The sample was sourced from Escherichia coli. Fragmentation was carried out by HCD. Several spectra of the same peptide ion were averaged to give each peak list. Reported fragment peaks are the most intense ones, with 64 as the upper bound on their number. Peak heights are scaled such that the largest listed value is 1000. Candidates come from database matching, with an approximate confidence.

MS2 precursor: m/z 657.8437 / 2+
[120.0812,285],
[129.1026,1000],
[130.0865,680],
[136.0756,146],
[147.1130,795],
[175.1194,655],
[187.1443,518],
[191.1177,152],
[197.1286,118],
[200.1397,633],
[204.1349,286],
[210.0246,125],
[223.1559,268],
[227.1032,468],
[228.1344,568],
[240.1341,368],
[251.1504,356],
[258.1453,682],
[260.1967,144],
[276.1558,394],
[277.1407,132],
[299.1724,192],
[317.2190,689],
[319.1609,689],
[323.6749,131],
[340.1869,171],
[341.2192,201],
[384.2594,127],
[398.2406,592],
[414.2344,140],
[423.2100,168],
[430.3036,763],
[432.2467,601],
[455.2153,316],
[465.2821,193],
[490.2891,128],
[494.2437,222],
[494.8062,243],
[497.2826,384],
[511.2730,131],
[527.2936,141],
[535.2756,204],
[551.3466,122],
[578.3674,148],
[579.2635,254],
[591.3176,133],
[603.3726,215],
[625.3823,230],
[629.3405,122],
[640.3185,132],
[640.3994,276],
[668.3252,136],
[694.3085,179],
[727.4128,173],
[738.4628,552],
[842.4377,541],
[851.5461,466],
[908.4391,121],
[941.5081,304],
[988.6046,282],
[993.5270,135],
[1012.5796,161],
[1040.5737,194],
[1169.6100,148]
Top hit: RHE[+31.9898]AWITLEK
Match confidence: very strong, 99%
PTMs: dioxidation on E3 | Matched intensity: 21% | Backbone bonds with an ion: 4 of 9 | Source protein: Small ribosomal subunit protein bS1 (rpsA, P0AG67) | Taxon: Escherichia coli
Marked peaks: 129.1026 y1-18; 147.1130 y1; 258.1453 y2-18; 130.0865 y1-17; 276.1558 y2; 603.3726 y5; 694.3085 b5-18; 277.1407 b2-17; 490.2891 y4; 908.4391 b7-18